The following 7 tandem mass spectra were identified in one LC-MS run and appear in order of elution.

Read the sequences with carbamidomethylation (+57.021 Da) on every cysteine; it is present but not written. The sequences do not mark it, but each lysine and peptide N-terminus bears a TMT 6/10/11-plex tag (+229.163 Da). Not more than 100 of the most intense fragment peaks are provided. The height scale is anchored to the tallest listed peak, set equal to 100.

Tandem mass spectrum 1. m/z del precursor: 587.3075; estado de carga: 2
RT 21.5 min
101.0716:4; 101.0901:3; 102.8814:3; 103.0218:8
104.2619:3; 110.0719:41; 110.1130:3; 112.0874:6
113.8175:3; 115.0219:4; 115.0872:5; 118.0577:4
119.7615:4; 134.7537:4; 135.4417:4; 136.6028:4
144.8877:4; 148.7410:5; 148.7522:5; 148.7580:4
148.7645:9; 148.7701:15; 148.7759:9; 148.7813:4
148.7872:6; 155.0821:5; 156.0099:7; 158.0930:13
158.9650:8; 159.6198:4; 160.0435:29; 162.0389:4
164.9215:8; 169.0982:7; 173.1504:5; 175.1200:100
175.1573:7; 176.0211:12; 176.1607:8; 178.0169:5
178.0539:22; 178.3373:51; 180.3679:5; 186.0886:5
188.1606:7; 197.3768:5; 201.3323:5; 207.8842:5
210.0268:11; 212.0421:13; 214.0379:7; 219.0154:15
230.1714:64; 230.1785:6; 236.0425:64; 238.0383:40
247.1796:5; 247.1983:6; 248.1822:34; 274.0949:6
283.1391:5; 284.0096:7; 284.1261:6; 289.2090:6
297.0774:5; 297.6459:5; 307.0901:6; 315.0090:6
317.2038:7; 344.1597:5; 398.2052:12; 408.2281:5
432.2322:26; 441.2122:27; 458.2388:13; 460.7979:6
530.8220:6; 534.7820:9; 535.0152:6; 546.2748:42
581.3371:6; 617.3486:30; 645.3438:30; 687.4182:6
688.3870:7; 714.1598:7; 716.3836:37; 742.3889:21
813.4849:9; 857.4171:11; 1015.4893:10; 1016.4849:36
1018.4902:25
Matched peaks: y1 +R = 175.1200; y4 +PAD = 458.2388; y7 +NVA = 742.3889; y8 +D = 857.4171; b1 +S = 317.2038; b2 +D = 432.2322; b3 +N = 546.2748; b4 +V = 645.3438; b5 +A = 716.3836; y1-17 = 158.0930; y3-17 = 344.1597; y4-17 = 441.2122; a1 = 289.2090; a4 = 617.3486; a5 = 688.3870; int. PAD = 284.1261; imm. R-17 = 112.0874; cleaved tag = 230.1714
Top candidate: SDNVAPADR
Certainty: 0.99
Other contenders: none
Molecular formula: C45[13C]4H81N14[15N]O18; Mass error: +1.4 ppm; Order not fixed by the main ion series: P6-D8

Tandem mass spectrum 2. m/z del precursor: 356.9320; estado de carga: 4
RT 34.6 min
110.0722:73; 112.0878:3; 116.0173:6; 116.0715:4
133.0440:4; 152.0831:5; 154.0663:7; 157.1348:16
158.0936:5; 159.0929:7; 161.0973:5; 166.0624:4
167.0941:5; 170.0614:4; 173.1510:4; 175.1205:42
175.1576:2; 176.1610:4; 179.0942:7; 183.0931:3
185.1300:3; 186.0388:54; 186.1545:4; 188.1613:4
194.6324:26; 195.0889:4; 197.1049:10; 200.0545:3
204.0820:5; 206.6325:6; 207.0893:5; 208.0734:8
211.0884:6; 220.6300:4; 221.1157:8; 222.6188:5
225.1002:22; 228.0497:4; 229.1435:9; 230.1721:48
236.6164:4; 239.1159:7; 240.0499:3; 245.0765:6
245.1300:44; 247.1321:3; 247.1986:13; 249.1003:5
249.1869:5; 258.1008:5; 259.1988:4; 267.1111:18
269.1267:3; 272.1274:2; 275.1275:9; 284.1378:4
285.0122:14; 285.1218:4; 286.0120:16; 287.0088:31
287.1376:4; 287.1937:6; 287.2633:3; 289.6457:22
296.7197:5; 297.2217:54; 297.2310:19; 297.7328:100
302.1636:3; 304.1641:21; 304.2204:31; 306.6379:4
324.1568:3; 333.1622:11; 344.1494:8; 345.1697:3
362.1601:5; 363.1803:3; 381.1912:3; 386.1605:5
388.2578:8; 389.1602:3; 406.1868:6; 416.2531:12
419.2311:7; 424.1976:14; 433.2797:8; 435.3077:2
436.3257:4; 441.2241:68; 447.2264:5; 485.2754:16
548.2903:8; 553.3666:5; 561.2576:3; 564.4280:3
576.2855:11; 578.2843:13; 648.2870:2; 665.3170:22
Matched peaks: y1 +R = 175.1205; y2 +E = 304.1641; y3 +H = 441.2241; y3^2+ = 221.1157; y4 +H = 578.2843; y4^2+ = 289.6457; y5 +S = 665.3170; y5^2+ = 333.1622; b1 +W = 416.2531; b2 +C = 576.2855; y1-17 = 158.0936; y2-17 = 287.1376; y3-17 = 424.1976; y4-17 = 561.2576; y5-17 = 648.2870; y5-18^2+ = 324.1568; y6-17^2+ = 381.1912; a1 = 388.2578; a2 = 548.2903; int. SHH-18 = 344.1494; int. SHH = 362.1601; imm. H = 110.0722; imm. R-17 = 112.0878; imm. C(cam) = 133.0440; imm. W = 159.0929; cleaved tag = 230.1721
Top candidate: WCALSHHER
Certainty: 0.99
Other contenders: none
Molecular formula: C59[13C]4H94N19[15N]O16S; Mass error: +0.5 ppm; Order not fixed by the main ion series: A3-L4

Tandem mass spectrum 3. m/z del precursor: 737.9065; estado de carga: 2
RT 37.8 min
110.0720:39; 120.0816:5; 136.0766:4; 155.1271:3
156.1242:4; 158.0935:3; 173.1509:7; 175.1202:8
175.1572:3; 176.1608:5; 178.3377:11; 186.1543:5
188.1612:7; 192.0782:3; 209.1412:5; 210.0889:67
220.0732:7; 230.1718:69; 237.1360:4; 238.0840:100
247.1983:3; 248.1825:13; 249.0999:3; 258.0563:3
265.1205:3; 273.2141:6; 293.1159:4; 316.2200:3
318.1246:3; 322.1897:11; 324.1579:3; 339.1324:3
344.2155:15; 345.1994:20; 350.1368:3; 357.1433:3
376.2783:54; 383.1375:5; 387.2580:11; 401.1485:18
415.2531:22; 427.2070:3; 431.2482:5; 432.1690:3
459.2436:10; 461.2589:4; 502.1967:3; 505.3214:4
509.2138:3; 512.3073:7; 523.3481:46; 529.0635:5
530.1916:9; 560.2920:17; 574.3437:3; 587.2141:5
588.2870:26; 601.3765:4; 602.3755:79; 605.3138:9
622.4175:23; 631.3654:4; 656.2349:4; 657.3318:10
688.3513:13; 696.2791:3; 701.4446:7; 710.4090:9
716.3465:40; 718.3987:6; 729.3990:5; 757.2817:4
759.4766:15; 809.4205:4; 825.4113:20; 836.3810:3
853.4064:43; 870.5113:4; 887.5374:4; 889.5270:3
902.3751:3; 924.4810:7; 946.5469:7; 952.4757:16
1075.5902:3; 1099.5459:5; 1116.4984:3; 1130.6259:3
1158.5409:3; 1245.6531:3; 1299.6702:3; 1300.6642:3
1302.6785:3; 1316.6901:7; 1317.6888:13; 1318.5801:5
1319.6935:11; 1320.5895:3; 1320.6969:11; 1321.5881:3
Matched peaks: y1 +K = 376.2783; y2 +F = 523.3481; y3 +V = 622.4175; y4 +H = 759.4766; y5 +Q = 887.5374; y7 +NE = 1130.6259; b1 +D = 345.1994; b2 +N = 459.2436; b3 +E = 588.2870; b4 +Q = 716.3465; b5 +H = 853.4064; b5^2+ = 427.2070; b6 +V = 952.4757; b7 +F = 1099.5459; y5-17 = 870.5113; b5-17 = 836.3810; a2 = 431.2482; a3 = 560.2920; a4 = 688.3513; a5 = 825.4113; a6 = 924.4810; prec-17^2+ = 729.3990; int. NEQH = 509.2138; imm. H = 110.0720; imm. F = 120.0816; cleaved tag = 230.1718
Top candidate: DNEQHVFK
Certainty: 0.99
Other contenders: none
Molecular formula: C60[13C]8H105N15[15N]2O19; Mass error: +0.2 ppm; Order not fixed by the main ion series: none

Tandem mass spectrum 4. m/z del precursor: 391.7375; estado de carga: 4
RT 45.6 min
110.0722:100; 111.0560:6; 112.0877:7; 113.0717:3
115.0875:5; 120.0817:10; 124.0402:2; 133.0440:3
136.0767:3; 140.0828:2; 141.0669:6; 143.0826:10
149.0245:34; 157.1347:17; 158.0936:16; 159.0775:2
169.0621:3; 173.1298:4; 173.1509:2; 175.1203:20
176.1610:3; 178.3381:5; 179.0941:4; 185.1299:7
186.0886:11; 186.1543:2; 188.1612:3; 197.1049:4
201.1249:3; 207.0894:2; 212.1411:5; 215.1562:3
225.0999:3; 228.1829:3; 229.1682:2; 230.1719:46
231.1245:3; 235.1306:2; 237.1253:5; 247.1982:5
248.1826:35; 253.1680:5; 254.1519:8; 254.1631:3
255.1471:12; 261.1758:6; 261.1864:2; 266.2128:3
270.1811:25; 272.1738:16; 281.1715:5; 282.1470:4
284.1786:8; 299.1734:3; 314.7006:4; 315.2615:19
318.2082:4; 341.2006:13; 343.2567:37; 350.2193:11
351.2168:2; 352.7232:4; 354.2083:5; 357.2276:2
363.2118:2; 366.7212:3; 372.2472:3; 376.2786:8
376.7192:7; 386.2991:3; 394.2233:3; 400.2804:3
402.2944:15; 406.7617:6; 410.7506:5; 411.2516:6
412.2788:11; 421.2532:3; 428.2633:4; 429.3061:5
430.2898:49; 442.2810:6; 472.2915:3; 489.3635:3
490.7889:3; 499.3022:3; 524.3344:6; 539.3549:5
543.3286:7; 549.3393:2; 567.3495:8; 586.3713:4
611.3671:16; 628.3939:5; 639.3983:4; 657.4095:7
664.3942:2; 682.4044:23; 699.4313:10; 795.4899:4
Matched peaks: y1 +R = 175.1203; y2 +P = 272.1738; y5 +SLR = 628.3939; y5^2+ = 314.7006; y6 +A = 699.4313; y6^2+ = 350.2193; y7^2+ +I = 406.7617; y8^2+ +A = 442.2810; y9^2+ +N = 499.3022; b1 +L = 343.2567; b2 +S = 430.2898; b3 +H = 567.3495; b3^2+ = 284.1786; b4^2+ +N = 341.2006; b5^2+ +A = 376.7192; y1-17 = 158.0936; y2-18 = 254.1631; y2-17 = 255.1471; y3-17 = 411.2516; y4-17 = 524.3344; y5-17 = 611.3671; y6-17 = 682.4044; y7-17 = 795.4899; y9-17^2+ = 490.7889; b2-18 = 412.2788; b3-18 = 549.3393; a1 = 315.2615; a2 = 402.2944; a3 = 539.3549; int. AS-18 = 141.0669; int. AI-28 = 157.1347; int. AS = 159.0775; int. SL-28 = 173.1298; int. AI = 185.1299; int. NA = 186.0886; int. SH-28 = 197.1049; int. SL = 201.1249; int. SH-18 = 207.0894; int. SH = 225.0999; int. NAI = 299.1734; int. SLR = 357.2276; int. ASLR = 428.2633; imm. H = 110.0722; imm. R-17 = 112.0877; cleaved tag = 230.1719
Top candidate: LSHNAIASLRPR
Certainty: 0.99
Other contenders: none
Molecular formula: C65[13C]4H119N22[15N]O18; Mass error: +0.1 ppm; Order not fixed by the main ion series: S8-R10

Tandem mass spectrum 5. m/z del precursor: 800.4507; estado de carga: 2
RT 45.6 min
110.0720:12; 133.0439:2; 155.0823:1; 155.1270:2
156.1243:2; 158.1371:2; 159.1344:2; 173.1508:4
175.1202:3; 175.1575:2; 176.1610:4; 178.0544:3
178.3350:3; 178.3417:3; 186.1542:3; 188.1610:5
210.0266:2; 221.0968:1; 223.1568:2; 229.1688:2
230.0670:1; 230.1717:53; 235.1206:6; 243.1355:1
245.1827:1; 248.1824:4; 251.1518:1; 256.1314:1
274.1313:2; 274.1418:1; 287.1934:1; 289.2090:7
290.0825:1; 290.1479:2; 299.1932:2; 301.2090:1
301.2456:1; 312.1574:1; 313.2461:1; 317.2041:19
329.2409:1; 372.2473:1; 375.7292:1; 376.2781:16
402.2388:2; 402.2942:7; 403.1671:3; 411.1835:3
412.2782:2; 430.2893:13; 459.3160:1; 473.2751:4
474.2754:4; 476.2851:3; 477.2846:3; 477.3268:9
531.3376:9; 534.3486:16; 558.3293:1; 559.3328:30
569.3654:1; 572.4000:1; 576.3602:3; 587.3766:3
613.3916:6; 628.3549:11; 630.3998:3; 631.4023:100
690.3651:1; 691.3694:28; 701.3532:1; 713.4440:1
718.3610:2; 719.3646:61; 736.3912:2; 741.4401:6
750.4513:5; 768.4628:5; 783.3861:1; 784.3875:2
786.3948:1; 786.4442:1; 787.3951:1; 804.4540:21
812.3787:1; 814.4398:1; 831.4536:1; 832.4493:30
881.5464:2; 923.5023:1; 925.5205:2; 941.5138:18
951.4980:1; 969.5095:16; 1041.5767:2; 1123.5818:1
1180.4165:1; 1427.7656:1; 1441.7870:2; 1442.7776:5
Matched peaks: y1 +K = 376.2781; y2 +T = 477.3268; y3 +G = 534.3486; y4 +P = 631.4023; y5 +H = 768.4628; y6 +L = 881.5464; y7 +C = 1041.5767; b1 +S = 317.2041; b2 +L = 430.2893; b3 +E = 559.3328; b4 +C = 719.3646; b5 +L = 832.4493; b6 +H = 969.5095; b8 +PG = 1123.5818; y2-18 = 459.3160; y4-18 = 613.3916; y5-18 = 750.4513; y5-18^2+ = 375.7292; b2-18 = 412.2782; b4-18 = 701.3532; b5-18 = 814.4398; b6-18 = 951.4980; a1 = 289.2090; a2 = 402.2942; a3 = 531.3376; a4 = 691.3694; a5 = 804.4540; a6 = 941.5138; int. PG = 155.0823; int. LH-28 = 223.1568; int. HP = 235.1206; int. LE = 243.1355; int. LH = 251.1518; int. PGT = 256.1314; int. EC = 290.0825; int. LEC = 403.1671; int. CLH = 411.1835; imm. H = 110.0720; imm. C(cam) = 133.0439; cleaved tag = 230.1717
Top candidate: SLECLHPGTK
Certainty: 0.99
Other contenders: none
Molecular formula: C64[13C]8H120N16[15N]2O20S; Mass error: +0.8 ppm; Order not fixed by the main ion series: none

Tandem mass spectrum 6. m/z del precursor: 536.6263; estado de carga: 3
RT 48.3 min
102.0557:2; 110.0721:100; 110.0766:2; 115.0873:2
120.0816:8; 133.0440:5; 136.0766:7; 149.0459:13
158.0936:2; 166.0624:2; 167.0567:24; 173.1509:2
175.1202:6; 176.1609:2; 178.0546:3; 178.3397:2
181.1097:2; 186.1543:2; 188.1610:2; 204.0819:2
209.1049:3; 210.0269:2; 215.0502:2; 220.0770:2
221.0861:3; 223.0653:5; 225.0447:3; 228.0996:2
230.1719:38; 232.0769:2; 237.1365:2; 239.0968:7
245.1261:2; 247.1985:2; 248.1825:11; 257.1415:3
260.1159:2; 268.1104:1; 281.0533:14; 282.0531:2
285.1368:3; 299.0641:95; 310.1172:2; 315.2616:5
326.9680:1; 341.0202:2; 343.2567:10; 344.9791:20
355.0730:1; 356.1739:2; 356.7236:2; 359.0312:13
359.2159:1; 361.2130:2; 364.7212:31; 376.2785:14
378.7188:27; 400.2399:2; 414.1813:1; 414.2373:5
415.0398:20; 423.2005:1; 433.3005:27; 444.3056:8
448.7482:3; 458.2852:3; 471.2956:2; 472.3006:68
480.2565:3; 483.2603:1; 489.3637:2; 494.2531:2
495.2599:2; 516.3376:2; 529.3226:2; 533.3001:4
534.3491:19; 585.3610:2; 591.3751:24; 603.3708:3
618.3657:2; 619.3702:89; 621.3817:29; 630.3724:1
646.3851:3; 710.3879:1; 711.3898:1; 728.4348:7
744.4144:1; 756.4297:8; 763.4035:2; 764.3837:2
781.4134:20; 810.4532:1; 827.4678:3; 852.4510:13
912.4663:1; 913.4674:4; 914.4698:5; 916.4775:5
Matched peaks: y1 +K = 376.2785; y2 +G = 433.3005; y3 +T = 534.3491; y4 +S = 621.3817; y5 +C = 781.4134; y6 +A = 852.4510; y7^2+ +H = 495.2599; b1 +L = 343.2567; b2 +E = 472.3006; b3 +F = 619.3702; b4 +H = 756.4297; b4^2+ = 378.7188; b5 +A = 827.4678; b5^2+ = 414.2373; b6^2+ +C = 494.2531; y3-18 = 516.3376; y4-18 = 603.3708; y5-18 = 763.4035; y5-17 = 764.3837; a1 = 315.2616; a2 = 444.3056; a3 = 591.3751; a4 = 728.4348; int. HA-28 = 181.1097; int. AC-28 = 204.0819; int. HA = 209.1049; int. AC = 232.0769; int. FH-28 = 257.1415; int. FH = 285.1368; int. FHA = 356.1739; int. EFH = 414.1813; imm. E = 102.0557; imm. H = 110.0721; imm. F = 120.0816; imm. C(cam) = 133.0440; cleaved tag = 230.1719
Top candidate: LEFHACSTGK
Certainty: 0.99
Other contenders: none
Molecular formula: C65[13C]8H116N16[15N]2O20S; Mass error: +1.7 ppm; Order not fixed by the main ion series: none

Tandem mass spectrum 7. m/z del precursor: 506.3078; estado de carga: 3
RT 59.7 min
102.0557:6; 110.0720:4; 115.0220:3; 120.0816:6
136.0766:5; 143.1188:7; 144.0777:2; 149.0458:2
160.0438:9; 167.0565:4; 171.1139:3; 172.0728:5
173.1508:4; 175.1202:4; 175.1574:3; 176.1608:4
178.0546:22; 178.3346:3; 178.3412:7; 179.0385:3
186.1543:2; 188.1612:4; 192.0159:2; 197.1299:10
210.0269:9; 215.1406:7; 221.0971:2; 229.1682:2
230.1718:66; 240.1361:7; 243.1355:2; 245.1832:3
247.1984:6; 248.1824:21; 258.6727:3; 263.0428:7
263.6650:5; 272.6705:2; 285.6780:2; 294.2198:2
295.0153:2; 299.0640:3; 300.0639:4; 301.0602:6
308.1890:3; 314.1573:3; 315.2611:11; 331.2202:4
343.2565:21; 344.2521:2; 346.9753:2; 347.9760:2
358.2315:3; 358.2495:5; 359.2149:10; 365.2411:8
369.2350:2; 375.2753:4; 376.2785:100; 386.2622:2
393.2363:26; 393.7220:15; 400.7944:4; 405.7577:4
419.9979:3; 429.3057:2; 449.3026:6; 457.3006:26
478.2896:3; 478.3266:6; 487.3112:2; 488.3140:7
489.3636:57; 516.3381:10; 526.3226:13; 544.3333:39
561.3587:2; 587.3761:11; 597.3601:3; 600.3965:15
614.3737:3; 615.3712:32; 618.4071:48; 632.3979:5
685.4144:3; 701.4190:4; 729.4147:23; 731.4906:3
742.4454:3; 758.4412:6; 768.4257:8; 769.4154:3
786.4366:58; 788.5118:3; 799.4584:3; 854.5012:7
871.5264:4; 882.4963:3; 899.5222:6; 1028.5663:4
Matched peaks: y1 +K = 376.2785; y2 +I = 489.3636; y2^2+ = 245.1832; y3 +E = 618.4071; y4 +L = 731.4906; y5 +G = 788.5118; b1 +I = 343.2565; b2 +N = 457.3006; b3 +S = 544.3333; b4 +A = 615.3712; b5 +N = 729.4147; b6 +G = 786.4366; b7 +L = 899.5222; b8 +E = 1028.5663; y3-18 = 600.3965; b3-18 = 526.3226; b4-18 = 597.3601; b6-18 = 768.4257; b6-17 = 769.4154; b7-17 = 882.4963; a1 = 315.2611; a2 = 429.3057; a3 = 516.3381; a4 = 587.3761; a5 = 701.4190; a6 = 758.4412; a7 = 871.5264; int. GL-28 = 143.1188; int. NG-28 = 144.0777; int. GL = 171.1139; int. NG = 172.0728; int. LE-28 = 215.1406; int. LE = 243.1355; imm. E = 102.0557; cleaved tag = 230.1718
Top candidate: INSANGLEIK
Certainty: 0.99
Other contenders: none
Molecular formula: C61[13C]8H119N15[15N]2O20; Mass error: -0.7 ppm; Order not fixed by the main ion series: none

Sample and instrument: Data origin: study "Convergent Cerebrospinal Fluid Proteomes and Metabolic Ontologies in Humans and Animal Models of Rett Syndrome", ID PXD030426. Organisms in this study: Homo sapiens and Rattus norvegicus. Protease used: trypsin. The spectra come from Orbitrap Fusion Lumos, and fragmentation was by HCD.